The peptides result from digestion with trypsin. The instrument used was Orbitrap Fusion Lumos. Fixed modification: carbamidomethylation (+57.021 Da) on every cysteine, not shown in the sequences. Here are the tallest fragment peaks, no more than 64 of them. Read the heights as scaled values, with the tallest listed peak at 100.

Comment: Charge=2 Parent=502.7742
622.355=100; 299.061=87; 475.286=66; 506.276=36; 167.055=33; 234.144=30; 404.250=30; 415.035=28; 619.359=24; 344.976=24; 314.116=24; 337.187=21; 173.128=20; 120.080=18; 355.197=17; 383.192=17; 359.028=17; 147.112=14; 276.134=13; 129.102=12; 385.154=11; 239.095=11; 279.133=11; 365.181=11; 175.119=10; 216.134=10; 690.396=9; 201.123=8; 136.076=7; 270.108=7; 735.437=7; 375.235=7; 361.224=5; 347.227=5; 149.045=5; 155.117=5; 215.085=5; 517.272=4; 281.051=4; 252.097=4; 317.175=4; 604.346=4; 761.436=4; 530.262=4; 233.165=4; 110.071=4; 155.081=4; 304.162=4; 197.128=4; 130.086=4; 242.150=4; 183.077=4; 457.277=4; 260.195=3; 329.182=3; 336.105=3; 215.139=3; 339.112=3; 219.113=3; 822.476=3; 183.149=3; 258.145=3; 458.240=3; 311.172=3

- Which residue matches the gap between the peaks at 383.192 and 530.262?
  Gap of 147.070 observed, consistent with residue mass 147.068 for phenylalanine (F).

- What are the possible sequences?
  [Gln->pyro-Glu]-QASLFAGLSK
Reliability: 99%
Also possible: none found

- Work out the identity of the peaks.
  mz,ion
147.112,y1
234.144,y2
347.227,y3
404.250,y4
475.286,y5
622.355,y6
735.437,y7
822.476,y8
183.077,b2
270.108,b3
383.192,b4
530.262,b5
129.102,y1-H2O
130.086,y1-NH3
216.134,y2-H2O
457.277,y5-H2O
604.346,y6-H2O
252.097,b3-H2O
365.181,b4-H2O
155.081,a2
355.197,a4
173.128,int(SL-CO)
201.123,int(SL)
219.113,int(FA)
242.150,int(AGL)
258.145,int(GLS)
276.134,int(FAG)
329.182,int(AGLS)
120.080,Imm-F